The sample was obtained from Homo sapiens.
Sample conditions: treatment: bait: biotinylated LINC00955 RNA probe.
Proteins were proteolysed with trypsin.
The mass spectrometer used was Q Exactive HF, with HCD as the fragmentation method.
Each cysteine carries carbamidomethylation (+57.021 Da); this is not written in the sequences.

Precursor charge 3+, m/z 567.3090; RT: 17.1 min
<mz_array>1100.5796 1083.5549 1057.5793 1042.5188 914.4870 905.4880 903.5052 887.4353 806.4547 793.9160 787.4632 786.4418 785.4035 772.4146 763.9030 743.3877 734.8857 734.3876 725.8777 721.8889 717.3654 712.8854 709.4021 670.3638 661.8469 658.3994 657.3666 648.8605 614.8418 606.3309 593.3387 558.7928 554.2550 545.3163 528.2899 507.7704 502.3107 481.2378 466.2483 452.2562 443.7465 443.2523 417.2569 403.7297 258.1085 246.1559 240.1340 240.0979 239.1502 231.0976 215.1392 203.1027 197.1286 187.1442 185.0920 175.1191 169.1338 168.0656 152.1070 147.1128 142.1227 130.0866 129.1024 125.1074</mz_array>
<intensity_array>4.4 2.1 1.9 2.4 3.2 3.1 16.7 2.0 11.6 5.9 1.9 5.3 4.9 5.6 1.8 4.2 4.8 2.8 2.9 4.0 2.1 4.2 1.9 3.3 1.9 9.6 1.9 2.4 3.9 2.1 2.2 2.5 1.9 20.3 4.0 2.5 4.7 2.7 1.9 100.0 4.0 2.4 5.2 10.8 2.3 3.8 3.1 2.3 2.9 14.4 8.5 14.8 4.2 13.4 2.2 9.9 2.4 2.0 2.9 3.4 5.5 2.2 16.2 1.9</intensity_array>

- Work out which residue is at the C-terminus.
  R = arginine.

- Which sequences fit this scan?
  * LTEQKGEQQIQK[Carbamyl]AR - 0.90

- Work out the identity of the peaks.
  {"175.12": "y1", "187.14": "a2", "197.13": "b2-H2O", "215.14": "b2", "246.16": "y2", "417.26": "y3", "528.29": "y4-NH3", "545.32": "y4", "606.33": "y10-NH3++", "614.84": "y10++", "658.40": "y5", "670.36": "y11-NH3++", "734.39": "y12-H2O++", "734.89": "y12-NH3++", "743.39": "y12++", "785.40": "y13-NH3++", "793.92": "y13++", "1042.52": "b9", "1083.55": "y9-NH3", "1100.58": "y9"}

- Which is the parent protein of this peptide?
  FACT complex subunit SPT16 (SUPT16H, Q9Y5B9), residues 493 to 506.

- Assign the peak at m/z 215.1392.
  The ion at m/z 215.1392 is b2, corresponding to the first 2 residues (LT), charge 1+.

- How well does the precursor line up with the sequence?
  The calculated value is m/z 567.3077, and the resulting error is +2.3 ppm.

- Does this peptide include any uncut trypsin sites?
  1; cleavage was missed after K5.